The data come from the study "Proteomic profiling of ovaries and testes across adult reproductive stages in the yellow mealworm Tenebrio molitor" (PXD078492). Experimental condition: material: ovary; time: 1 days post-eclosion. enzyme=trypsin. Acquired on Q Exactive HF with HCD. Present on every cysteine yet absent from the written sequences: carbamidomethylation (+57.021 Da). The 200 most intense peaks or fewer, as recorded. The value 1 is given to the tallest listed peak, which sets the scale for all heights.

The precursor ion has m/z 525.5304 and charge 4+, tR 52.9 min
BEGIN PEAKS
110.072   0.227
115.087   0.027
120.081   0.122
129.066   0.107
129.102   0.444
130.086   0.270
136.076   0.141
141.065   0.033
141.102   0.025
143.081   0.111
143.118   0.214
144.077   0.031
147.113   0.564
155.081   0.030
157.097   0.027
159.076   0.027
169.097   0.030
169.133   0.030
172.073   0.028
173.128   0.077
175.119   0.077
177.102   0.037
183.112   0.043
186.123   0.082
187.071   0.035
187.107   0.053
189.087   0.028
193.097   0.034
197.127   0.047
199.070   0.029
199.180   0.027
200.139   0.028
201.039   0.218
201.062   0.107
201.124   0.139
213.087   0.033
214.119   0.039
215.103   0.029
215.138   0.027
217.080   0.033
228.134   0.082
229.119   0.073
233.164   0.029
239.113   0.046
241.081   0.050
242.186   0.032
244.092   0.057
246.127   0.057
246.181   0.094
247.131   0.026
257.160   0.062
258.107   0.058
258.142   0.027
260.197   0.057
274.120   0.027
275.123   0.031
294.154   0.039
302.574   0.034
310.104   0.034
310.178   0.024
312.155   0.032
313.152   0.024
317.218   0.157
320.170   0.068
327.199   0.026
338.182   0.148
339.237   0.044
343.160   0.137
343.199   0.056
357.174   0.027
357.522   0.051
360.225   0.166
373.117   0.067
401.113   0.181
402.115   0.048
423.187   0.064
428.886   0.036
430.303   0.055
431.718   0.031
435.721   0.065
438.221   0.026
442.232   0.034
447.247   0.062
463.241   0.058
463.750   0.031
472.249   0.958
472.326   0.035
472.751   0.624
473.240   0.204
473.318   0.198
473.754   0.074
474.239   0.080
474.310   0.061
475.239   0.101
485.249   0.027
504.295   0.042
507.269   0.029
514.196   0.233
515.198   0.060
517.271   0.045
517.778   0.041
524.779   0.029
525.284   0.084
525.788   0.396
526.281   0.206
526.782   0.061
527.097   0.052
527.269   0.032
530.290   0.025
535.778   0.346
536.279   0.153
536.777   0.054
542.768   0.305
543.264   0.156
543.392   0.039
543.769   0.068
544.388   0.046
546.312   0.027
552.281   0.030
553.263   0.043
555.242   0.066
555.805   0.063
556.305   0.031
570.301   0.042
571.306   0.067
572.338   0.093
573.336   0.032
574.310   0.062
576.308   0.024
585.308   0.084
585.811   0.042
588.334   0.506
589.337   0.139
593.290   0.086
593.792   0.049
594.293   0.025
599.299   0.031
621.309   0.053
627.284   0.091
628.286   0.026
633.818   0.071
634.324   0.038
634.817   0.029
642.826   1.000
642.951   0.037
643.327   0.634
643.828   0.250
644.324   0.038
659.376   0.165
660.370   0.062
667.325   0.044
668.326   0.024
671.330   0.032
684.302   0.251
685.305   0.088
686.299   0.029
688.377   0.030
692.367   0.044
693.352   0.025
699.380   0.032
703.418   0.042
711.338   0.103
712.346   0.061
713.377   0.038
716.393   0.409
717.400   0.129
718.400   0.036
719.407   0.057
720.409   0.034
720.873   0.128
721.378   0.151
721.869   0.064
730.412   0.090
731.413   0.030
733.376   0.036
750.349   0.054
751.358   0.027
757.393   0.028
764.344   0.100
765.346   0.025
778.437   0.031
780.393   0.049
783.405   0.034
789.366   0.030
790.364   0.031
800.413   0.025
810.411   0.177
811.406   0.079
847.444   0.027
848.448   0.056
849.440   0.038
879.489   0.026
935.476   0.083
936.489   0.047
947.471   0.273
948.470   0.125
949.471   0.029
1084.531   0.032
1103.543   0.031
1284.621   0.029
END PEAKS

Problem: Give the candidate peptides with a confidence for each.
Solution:
#1 VTHHVRPQDVDVGADLNVK, 99%

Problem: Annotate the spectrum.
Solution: 110.072 = immonium H; 129.066 = int(GA); 129.102 = y1-18; 130.086 = y1-17; 147.113 = y1; 157.097 = int(VG); 159.076 = int(AD-28); 173.128 = a2; 183.112 = b2-18; 186.123 = int(NV-28); 187.071 = int(AD); 187.107 = int(DV-28); 200.139 = int(LN-28); 201.124 = b2; 214.119 = int(NV); 215.103 = int(DV); 228.134 = int(LN); 229.119 = b4-18^2; 239.113 = int(TH); 244.092 = int(QD); 246.181 = y2; 247.131 = int(HH-28); 275.123 = int(HH); 320.170 = b3-18; 338.182 = b3; 343.160 = int(QDV); 343.199 = y3-17; 357.174 = int(GADL); 357.522 = b9^3; 360.225 = y3; 428.886 = b11^3; 442.232 = int(DLNV); 447.247 = a4; 475.239 = b4; 527.269 = b9-17^2; 535.778 = b9^2; 536.279 = b9^2 M+1; 536.777 = b9^2 M+2; 546.312 = a5; 555.242 = int(PQDVD); 571.306 = y5-17; 574.310 = b5; 576.308 = b10-18^2; 585.308 = b10^2; 585.811 = b10^2 M+1; 588.334 = y5; 589.337 = y5 M+1; 633.818 = b11-18^2; 634.324 = b11-18^2 M+1; 642.826 = b11^2; 643.327 = b11^2 M+1; 643.828 = b11^2 M+2; 644.324 = b11^2 M+3; 659.376 = y6; 692.367 = b12^2; 713.377 = b6-17; 716.393 = y7; 717.400 = y7 M+1; 718.400 = y7 M+2; 720.873 = b13^2; 721.378 = b13^2 M+1; 730.412 = b6; 731.413 = b6 M+1

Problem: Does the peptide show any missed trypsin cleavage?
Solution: Missed cleavages: none.

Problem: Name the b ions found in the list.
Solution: b2, b3, b4, b5, b6, b9, b10, b11, b12 and b13.